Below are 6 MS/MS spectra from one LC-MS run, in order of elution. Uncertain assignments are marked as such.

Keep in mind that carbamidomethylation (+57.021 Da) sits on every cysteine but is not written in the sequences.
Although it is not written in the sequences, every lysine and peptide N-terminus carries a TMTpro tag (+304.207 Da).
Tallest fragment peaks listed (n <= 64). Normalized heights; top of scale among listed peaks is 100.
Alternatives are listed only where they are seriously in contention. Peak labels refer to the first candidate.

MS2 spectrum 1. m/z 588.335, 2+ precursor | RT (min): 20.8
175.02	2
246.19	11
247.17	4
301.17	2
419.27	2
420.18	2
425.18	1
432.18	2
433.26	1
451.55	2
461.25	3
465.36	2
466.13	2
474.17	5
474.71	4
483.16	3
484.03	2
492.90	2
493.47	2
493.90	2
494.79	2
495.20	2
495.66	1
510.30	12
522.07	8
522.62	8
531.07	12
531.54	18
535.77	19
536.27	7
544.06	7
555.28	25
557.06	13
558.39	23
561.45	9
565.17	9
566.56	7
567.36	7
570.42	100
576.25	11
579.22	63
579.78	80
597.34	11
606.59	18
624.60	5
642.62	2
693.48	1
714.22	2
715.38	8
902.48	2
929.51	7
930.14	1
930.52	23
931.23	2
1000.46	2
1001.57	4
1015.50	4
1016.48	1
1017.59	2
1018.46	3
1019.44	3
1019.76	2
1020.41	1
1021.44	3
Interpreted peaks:
246.19	y2
432.18	y4
461.25	b1
558.39	b2
579.22	p-H2O²⁺
579.78	p-NH3²⁺
715.38	a4
929.51	b6
Interpretation: RPANGEAR at M+1
How sure: 0.40

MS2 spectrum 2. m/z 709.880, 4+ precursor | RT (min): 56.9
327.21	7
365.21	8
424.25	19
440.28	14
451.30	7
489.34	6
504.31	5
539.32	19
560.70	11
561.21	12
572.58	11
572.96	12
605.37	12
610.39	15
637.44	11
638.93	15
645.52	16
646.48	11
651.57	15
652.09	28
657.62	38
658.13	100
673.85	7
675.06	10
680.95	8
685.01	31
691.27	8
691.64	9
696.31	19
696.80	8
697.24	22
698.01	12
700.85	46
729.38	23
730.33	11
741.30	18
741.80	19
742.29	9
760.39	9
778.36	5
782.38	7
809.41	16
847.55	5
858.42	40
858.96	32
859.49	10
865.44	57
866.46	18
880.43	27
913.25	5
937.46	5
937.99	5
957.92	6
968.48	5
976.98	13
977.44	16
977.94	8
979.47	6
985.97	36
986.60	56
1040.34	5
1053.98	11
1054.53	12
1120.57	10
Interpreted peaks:
365.21	y6²⁺
489.34	b2
504.31	y4
572.96	y12³⁺
658.13	y15³⁺
673.85	b11²⁺
680.95	y9²⁺ or y16-H2O³⁺
691.27	b4
729.38	y6
730.33	y6 M+1
760.39	b5-H2O
778.36	b5
782.38	y7-H2O
847.55	b6-H2O
858.42	y12²⁺
865.44	b6
866.46	b6 M+1
937.99	y14²⁺
985.97	y15²⁺
1054.53	b15²⁺
1120.57	b9
Interpretation: LASDSSPGTPEEQKAPQLTDR at M+1
How sure: 0.90
Calculated monoisotopic mass: 2834.4907 Da
Intensity explained: 36%
Cleavages seen: 9 of 20

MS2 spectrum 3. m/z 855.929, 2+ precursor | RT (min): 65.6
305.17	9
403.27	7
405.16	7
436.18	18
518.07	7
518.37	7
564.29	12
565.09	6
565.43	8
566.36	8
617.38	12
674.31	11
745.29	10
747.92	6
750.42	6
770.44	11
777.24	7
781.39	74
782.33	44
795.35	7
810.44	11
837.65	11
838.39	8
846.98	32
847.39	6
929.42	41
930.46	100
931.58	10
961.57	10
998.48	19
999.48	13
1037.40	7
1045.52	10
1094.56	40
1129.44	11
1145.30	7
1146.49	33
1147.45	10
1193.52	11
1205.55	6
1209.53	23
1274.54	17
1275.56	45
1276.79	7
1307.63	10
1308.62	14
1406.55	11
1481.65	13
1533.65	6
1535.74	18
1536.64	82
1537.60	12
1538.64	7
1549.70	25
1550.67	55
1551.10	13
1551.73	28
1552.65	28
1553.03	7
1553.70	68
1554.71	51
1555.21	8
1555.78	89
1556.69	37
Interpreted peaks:
403.27	y3
436.18	b1
564.29	y10-H2O²⁺
781.39	b4
782.33	b4 M+1
929.42	y8
998.48	b6
999.48	b6 M+1
1274.54	y11
1307.63	b9
1535.74	b11
Interpretation: METDCGPIVLDR at M+1
How sure: 0.98
Calculated monoisotopic mass: 1708.8449 Da
Intensity explained: 20%
Cleavages seen: 5 of 11

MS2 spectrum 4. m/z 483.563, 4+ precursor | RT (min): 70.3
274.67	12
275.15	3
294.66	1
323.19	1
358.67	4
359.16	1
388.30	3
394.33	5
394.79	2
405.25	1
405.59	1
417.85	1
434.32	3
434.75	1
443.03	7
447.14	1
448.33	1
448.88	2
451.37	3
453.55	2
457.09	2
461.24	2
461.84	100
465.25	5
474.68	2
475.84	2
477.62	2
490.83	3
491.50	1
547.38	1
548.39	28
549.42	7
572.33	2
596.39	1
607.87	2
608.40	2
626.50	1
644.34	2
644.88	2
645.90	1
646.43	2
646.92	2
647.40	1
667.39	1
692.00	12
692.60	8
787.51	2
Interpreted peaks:
274.67	y2²⁺
358.67	b4²⁺
394.33	b5²⁺
434.32	y1-NH3
451.37	y1
461.84	b7³⁺
475.84	b6²⁺
490.83	y3²⁺
548.39	y2
549.42	y2 M+1
572.33	y4²⁺
607.87	y5²⁺
692.00	b7²⁺
Interpretation: GLLQAYKPK at M+1
How sure: 0.99
Calculated monoisotopic mass: 1929.2233 Da
Intensity explained: 73%
Cleavages seen: 5 of 8

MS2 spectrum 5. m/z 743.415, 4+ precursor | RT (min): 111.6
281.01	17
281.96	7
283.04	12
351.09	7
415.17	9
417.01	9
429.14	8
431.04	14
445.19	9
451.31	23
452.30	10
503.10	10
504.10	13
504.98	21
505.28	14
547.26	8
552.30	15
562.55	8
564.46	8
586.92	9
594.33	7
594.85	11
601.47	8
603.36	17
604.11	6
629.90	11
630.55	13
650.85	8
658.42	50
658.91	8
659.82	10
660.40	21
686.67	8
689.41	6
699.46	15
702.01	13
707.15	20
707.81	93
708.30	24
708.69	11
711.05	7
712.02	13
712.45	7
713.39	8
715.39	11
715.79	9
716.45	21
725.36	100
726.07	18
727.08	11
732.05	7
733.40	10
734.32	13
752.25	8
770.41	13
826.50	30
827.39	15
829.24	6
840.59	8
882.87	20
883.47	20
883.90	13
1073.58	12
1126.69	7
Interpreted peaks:
451.31	y1
505.28	b2
552.30	y2
603.36	y9²⁺
707.81	y11-H2O²⁺ or y11-NH3²⁺
712.45	b10²⁺
715.39	b4-H2O
716.45	y11²⁺
733.40	b4
826.50	b12²⁺
882.87	b13²⁺
1073.58	y8-NH3
Interpretation: AEVEPFFEGLDLLDPGLVTATK at M+1
How sure: 0.90
Calculated monoisotopic mass: 2968.6294 Da
Intensity explained: 28%
Cleavages seen: 8 of 21

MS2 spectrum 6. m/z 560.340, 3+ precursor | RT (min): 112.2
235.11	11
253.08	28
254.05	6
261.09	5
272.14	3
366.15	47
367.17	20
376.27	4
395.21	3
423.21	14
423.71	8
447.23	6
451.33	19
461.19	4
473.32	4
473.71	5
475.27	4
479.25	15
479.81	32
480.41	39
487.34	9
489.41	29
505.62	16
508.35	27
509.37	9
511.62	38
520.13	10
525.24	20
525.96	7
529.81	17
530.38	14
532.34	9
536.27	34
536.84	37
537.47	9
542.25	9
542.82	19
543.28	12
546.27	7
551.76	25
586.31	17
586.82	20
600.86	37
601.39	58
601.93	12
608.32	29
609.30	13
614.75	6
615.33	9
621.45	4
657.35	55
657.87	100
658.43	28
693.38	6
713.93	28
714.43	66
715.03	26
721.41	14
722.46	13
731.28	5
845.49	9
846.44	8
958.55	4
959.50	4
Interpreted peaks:
235.11	y2-H2O
253.08	y2
366.15	y3
376.27	b1
423.21	b6²⁺
479.25	y4
479.81	b7²⁺
489.41	b2
536.84	b8²⁺
546.27	y10²⁺
600.86	b9²⁺
608.32	y5
609.30	y5 M+1
657.87	b10²⁺
714.43	b11²⁺
721.41	y6
845.49	b6
958.55	b7
Interpretation: ALVAEGLLELLPH
How sure: 0.90
Calculated monoisotopic mass: 1677.9990 Da
Intensity explained: 41%
Cleavages seen: 9 of 12
Peptide ends: one end was not made by the enzyme

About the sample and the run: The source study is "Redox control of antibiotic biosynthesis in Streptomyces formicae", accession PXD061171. Source organism: Streptomyces formicae. Conditions of this sample: material: whole-cell biomass; medium: SFM agar; time: 5 days growth. Digestion was done with trypsin. Fragmentation: CID; instrument: Orbitrap Eclipse. MS2 resolution: low (0.5 m/z tolerance).